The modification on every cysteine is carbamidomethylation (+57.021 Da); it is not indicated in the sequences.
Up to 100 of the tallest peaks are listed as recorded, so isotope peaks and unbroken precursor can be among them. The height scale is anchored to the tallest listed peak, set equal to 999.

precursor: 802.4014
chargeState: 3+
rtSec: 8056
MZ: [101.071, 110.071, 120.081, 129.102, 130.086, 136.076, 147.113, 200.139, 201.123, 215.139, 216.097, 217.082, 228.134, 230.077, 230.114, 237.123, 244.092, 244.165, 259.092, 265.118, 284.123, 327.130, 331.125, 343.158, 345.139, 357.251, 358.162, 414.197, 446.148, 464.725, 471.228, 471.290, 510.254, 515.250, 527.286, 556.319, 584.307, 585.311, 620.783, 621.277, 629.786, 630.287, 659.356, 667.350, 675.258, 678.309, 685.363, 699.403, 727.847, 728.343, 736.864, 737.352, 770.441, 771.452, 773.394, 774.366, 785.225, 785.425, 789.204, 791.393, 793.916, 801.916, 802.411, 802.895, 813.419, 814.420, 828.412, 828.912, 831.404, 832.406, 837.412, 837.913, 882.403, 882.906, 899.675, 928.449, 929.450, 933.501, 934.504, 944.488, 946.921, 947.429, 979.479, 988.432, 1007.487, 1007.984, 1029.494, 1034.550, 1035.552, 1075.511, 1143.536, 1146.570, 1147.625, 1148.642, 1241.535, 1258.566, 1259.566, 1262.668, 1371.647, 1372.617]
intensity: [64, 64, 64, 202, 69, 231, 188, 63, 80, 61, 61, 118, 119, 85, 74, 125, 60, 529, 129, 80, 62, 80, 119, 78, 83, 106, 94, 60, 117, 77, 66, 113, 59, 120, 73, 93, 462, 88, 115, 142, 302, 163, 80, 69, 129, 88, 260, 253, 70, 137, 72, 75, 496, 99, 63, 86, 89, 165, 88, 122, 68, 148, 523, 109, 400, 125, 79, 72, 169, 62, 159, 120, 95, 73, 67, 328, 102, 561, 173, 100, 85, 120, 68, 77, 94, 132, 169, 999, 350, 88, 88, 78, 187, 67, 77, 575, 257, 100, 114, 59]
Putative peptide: NAREITQDTNDITYADLNLPK
Conf.: 0.99
Could also be: none in contention
Mods: none; Bonds covered: 16 of 20; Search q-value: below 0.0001; Protein: Tyrosine-protein phosphatase non-receptor type substrate 1 (SIRPA, P78324); Protein positions: 416-436; Neutral mass: 2404.182 Da; Residues the ladder does not order: N1-E4, D16-L17
Fragment annotation:
m/z 147.113: y1
m/z 244.165: y2
m/z 357.251: y3
m/z 471.290: y4
m/z 699.403: y6
m/z 770.441: y7
m/z 933.501: y8
m/z 1034.550: y9
m/z 1147.625: y10
m/z 1262.668: y11
m/z 471.228: b4
m/z 584.307: b5
m/z 685.363: b6
m/z 813.419: b7
m/z 928.449: b8
m/z 464.725: b8++
m/z 1029.494: b9
m/z 515.250: b9++
m/z 1143.536: b10
m/z 1258.566: b11
m/z 629.786: b11++
m/z 1371.647: b12
m/z 129.102: y1-H2O
m/z 130.086: y1-NH3
m/z 667.350: b6-H2O
m/z 1241.535: b11-NH3
m/z 620.783: b11-H2O++
m/z 621.277: b11-NH3++
m/z 727.847: b13-H2O++
m/z 728.343: b13-NH3++
m/z 556.319: a5
m/z 785.425: a7
m/z 200.139: int LN-CO
m/z 215.139: int IT
m/z 216.097: int TN
m/z 217.082: int DT
m/z 228.134: int LN
m/z 230.077: int ND
m/z 230.114: int TQ
m/z 237.123: int TY-CO
m/z 244.092: int QD
m/z 265.118: int TY
m/z 327.130: int TQD-H2O
m/z 331.125: int DTN
m/z 343.158: int NDI
m/z 345.139: int TQD
m/z 414.197: int ADLN
m/z 446.148: int DTND
m/z 101.071: Q immonium
m/z 136.076: Y immonium
m/z 585.311: b5 M+1
m/z 630.287: b11++ M+1
m/z 814.420: b7 M+1
m/z 929.450: b8 M+1
m/z 934.504: y8 M+1
m/z 1035.552: y9 M+1
m/z 1259.566: b11 M+1

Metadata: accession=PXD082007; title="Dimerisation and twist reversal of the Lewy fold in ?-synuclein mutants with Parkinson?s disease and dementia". Sample from Homo sapiens. The sample: material: brain; extract: sarkosyl-insoluble fraction; clinical group: Parkinson's disease; method: label-free LC-MS/MS, Q Exactive Plus. Proteins were cut into peptides with trypsin. Fragmentation mode: HCD.